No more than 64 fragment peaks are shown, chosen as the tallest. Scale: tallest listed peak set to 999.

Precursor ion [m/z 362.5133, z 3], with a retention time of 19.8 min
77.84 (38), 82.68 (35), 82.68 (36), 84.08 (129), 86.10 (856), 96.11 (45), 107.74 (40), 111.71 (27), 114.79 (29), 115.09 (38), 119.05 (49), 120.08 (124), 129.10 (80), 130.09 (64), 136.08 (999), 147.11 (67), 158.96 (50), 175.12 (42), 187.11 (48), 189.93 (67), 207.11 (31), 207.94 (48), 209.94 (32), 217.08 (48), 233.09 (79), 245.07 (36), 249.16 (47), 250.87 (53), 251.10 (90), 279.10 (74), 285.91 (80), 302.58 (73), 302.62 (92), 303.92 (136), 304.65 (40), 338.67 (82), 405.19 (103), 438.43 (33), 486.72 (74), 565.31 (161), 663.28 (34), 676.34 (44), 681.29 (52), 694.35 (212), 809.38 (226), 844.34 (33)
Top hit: IYDEFRDK
Certainty: 99%
Runners-up: none found
Mods: none | Elemental formula: C49H72N12O16 | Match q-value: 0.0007 | Organism: Aspergillus brasiliensis | Measured neutral mass: 1084.518 Da | Order not shown by the fragments: F5-D7
Identified fragments: 84.08 Imm-K-17, 86.10 Imm-L/I, 120.08 Imm-F, 129.10 y1-18, 130.09 y1-17, 136.08 Imm-Y, 147.11 y1, 217.08 internal-DE-28, 245.07 internal-DE, 249.16 a2, 251.10 internal-YD-28, 279.10 internal-YD, 338.67 y5-18^2, 405.19 y6^2, 486.72 y7^2, 565.31 y4, 676.34 y5-18, 694.35 y5, 809.38 y6

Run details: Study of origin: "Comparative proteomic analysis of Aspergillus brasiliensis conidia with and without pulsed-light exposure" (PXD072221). The sample derives from Aspergillus brasiliensis CBS 101740. Sample conditions: strain: CBS 101740; material: conidia; treatment: untreated control; dose: 0 J/cm2. The protease here was trypsin. Spectrometer: Q Exactive HF.